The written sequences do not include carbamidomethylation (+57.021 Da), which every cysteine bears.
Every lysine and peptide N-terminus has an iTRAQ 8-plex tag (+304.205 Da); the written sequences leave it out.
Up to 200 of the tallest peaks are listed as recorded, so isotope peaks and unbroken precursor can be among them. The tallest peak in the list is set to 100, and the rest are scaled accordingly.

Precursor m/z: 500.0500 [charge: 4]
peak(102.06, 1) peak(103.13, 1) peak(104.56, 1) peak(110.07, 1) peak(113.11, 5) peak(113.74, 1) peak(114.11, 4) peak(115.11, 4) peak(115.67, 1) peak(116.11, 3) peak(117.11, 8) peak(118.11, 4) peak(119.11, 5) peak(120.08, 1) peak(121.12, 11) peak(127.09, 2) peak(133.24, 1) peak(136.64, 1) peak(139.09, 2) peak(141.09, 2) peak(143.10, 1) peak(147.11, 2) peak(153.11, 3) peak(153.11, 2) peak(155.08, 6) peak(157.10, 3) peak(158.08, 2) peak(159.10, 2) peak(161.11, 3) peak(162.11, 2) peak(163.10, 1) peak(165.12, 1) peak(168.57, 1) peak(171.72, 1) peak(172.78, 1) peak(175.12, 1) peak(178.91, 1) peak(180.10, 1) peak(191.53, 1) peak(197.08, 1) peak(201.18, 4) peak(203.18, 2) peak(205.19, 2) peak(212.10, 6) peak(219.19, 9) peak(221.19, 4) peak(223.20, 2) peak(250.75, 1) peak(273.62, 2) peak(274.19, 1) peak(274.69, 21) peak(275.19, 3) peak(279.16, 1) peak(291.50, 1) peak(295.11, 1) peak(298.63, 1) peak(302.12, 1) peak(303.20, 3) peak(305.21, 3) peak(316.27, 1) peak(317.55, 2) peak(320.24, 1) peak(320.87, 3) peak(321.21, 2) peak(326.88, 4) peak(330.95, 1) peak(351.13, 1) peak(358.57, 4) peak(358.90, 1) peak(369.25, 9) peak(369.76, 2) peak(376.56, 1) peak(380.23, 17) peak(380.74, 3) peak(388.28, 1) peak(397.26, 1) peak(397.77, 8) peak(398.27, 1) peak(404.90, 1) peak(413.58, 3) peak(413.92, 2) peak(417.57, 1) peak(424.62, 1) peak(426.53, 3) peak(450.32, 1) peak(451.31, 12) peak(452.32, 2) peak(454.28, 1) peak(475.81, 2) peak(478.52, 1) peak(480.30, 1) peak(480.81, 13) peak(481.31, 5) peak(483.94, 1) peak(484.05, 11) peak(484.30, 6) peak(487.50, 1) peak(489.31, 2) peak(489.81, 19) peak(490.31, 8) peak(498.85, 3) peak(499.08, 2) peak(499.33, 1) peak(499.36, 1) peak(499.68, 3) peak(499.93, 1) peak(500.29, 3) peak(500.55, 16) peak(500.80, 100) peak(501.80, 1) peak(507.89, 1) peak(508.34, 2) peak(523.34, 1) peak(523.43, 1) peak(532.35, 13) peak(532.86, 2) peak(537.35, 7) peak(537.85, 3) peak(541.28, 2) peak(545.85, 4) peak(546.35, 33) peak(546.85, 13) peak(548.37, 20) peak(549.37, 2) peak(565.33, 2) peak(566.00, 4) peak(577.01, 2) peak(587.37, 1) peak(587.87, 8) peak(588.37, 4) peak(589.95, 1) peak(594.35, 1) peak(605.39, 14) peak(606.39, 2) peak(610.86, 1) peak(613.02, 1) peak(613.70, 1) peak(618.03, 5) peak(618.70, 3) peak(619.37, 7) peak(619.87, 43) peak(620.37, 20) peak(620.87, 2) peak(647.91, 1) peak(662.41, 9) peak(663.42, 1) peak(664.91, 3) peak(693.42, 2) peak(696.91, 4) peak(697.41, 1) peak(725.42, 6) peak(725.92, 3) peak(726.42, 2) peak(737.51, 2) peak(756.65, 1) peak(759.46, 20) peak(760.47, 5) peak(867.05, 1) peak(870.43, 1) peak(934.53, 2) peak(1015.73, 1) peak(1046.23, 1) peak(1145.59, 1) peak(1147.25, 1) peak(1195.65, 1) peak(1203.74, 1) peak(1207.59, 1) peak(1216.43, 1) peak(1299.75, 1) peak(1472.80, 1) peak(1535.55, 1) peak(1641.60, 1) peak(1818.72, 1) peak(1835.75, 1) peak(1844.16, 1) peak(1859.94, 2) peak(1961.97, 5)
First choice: KGPSLM[Oxidation]PGGPK - confident
PTMs: oxidation on M6 | Elemental formula: C68[13C]21H153N22[15N]3O23S | Observed mass: 1996.171 Da | Order not fixed by the main ion series: P3-S4
Peak labels: 451.31 is y1, 548.37 is y2, 274.69 is y2 2+, 605.39 is y3, 303.20 is y3 2+, 662.41 is y4, 759.46 is y5, 380.23 is y5 2+, 737.51 is b1, 369.25 is b1 2+, 397.77 is b2 2+, 489.81 is b4 2+, 546.35 is b5 2+, 619.87 is b6 2+, 696.91 is b8 2+, 725.42 is b9 2+, 480.81 is b4-H2O 2+, 537.35 is b5-H2O 2+, 610.86 is b6-H2O 2+, 484.05 is parent-CH4SO 4+, 127.09 is int. GP-CO, 155.08 is int. GP, 212.10 is int. PGG, 302.12 is int. M[Oxidation]PG, 305.21 is intact tag, 113.11 is reporter, 114.11 is reporter, 115.11 is reporter, 116.11 is reporter, 117.11 is reporter, 118.11 is reporter, 119.11 is reporter, 121.12 is reporter, 275.19 is y2 2+ isotope, 369.76 is b1 2+ isotope, 380.74 is y5 2+ isotope, 398.27 is b2 2+ isotope, 452.32 is y1 isotope, 481.31 is b4-H2O 2+ isotope, 484.30 is parent-CH4SO 4+ isotope, 490.31 is b4 2+ isotope, 537.85 is b5-H2O 2+ isotope, 546.85 is b5 2+ isotope, 549.37 is y2 isotope, 606.39 is y3 isotope, 620.37 is b6 2+ isotope, 620.87 is b6 2+ 2nd isotope, 663.42 is y4 isotope, 697.41 is b8 2+ isotope, 725.92 is b9 2+ isotope, 726.42 is b9 2+ 2nd isotope, 760.47 is y5 isotope

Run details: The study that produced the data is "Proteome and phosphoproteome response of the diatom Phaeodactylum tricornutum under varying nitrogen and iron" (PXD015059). Taxonomy: Phaeodactylum tricornutum. MS/MS acquired on LTQ Orbitrap Velos.